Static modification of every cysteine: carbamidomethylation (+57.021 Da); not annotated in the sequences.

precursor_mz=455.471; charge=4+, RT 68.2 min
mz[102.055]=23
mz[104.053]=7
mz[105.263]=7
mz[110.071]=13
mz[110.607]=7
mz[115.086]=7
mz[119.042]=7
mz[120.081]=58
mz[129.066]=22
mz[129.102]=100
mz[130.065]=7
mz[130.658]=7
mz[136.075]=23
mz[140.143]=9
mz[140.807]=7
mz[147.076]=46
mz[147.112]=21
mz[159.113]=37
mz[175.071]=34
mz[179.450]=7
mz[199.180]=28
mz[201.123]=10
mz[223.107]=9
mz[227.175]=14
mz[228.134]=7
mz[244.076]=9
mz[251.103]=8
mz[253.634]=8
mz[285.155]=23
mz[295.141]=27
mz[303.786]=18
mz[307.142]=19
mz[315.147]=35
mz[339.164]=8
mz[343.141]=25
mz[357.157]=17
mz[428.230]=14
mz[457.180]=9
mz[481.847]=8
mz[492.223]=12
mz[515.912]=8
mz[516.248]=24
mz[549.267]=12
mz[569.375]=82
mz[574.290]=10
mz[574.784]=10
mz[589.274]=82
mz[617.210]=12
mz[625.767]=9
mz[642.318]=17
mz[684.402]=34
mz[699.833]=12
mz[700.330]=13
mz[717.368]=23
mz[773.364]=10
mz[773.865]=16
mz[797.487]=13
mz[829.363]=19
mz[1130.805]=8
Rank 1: SSVFDHGCIVKPGQCK - almost certain, 99%
Molecular formula: C77H123N23O24S2 | Intensity explained: 44% | Bond coverage: 9 of 15 | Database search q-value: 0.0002 | Residues the ladder does not order: H6-V10, G13-Q14
Fragment annotation:
129.102 y1-18
589.274 y5
120.081 imm(F)
147.076 a2
175.071 b2
295.141 y5^2
717.368 y6
147.112 y1
307.142 y2
642.318 y11^2
773.865 y13^2 M+1
700.330 y12^2 M+1
110.071 imm(H)
492.223 y4
699.833 y12^2
773.364 y13^2
457.180 int. FDHG
515.912 y13^3

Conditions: Derived from Actinia fragacea. Digestion of the proteins employed trypsin. These spectra were measured on Q Exactive HF.